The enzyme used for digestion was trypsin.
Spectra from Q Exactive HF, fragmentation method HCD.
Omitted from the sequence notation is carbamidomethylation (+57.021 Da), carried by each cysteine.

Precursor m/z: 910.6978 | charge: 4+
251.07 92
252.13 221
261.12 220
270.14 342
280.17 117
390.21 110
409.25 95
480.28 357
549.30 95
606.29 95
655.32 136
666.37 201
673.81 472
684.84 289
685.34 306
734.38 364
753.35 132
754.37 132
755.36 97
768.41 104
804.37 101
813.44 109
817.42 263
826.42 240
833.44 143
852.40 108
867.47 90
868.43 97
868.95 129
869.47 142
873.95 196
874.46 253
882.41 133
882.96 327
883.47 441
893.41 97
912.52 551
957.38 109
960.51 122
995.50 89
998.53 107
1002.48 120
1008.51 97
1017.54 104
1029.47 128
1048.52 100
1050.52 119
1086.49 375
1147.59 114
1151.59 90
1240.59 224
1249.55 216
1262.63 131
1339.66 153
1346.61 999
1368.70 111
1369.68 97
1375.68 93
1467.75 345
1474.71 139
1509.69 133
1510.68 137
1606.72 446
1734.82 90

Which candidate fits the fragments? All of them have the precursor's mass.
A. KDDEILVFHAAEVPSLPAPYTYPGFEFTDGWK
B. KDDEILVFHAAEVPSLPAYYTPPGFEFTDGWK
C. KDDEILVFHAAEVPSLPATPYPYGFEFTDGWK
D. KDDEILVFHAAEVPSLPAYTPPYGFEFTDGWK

KDDEILVFHAAEVPSLPATPYPYGFEFTDGWK (C). Count the b and y ions that match: 17 for A, 15 for B, 21 for C and 19 for D.

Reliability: 99%
What each peak is:
- y3, 390.21
- y5, 606.29
- y6, 753.35
- y7, 882.41
- y8, 1029.47
- y9, 1086.49
- y10, 1249.55
- y11, 1346.61
- y11++, 673.81
- y12, 1509.69
- y13, 1606.72
- b7, 813.44
- b8, 960.51
- b12, 1368.70
- b12++, 684.84
- b13, 1467.75
- b13++, 734.38
- b15++, 826.42
- b16++, 882.96
- b19++, 1017.54
- b21++, 1147.59
- b15-H2O++, 817.42
- b16-H2O++, 873.95
- b16-NH3++, 874.46
- int(PAT-H2O), 252.13
- int(PY), 261.12
- int(PAT), 270.14
- b12++ isotope, 685.34
- b16++ isotope, 883.47
- y12 isotope, 1510.68